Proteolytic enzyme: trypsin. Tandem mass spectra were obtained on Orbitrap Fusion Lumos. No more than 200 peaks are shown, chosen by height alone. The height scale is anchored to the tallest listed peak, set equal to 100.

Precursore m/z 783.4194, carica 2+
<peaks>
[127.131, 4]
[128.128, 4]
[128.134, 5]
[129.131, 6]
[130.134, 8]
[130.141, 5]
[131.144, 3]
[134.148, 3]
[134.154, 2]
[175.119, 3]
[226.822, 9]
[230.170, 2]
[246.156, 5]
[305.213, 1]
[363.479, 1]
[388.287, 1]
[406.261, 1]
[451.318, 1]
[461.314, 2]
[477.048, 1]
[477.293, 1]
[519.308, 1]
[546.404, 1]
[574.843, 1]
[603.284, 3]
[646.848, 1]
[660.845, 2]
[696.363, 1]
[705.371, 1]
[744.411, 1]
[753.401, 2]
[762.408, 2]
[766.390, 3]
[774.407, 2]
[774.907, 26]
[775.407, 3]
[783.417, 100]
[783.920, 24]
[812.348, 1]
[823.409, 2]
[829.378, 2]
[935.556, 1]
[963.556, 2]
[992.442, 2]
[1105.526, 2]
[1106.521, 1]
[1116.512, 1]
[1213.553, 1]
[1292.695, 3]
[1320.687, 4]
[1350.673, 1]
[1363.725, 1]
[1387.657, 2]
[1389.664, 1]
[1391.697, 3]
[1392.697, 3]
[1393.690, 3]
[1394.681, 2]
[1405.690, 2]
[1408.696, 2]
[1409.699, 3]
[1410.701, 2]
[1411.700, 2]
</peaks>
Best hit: (tmtpro)-RLYPENNEAR (confident, 99%)
Mods: a TMTpro tag on the N-terminus; Chemical formula: C61[13C]7H109N19[15N]2O21; Calculated mass: 1564.8282 Da; Explained intensity: 80%; Bond coverage: 6 of 9; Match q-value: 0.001; Residues the ladder does not order: P4-E5, N6-E8
Fragment matches:
783.417: prec^2+
774.907: prec-NH3^2+
783.920: prec^2+ isotope
130.134: tag reporter
129.131: tag reporter
246.156: y2
128.134: tag reporter
130.141: tag reporter
128.128: tag reporter
1320.687: b8
127.131: tag reporter
775.407: prec-NH3^2+ isotope
134.148: tag reporter
131.144: tag reporter
1292.695: a8
175.119: y1
603.284: y5
1105.526: y9
660.845: b8^2+
774.407: prec-H2O^2+
134.154: tag reporter
963.556: b5
829.378: y7
461.314: b1
992.442: y8
935.556: a5
696.363: b9^2+
305.213: intact tag
546.404: a2
812.348: y7-NH3
1106.521: y9 isotope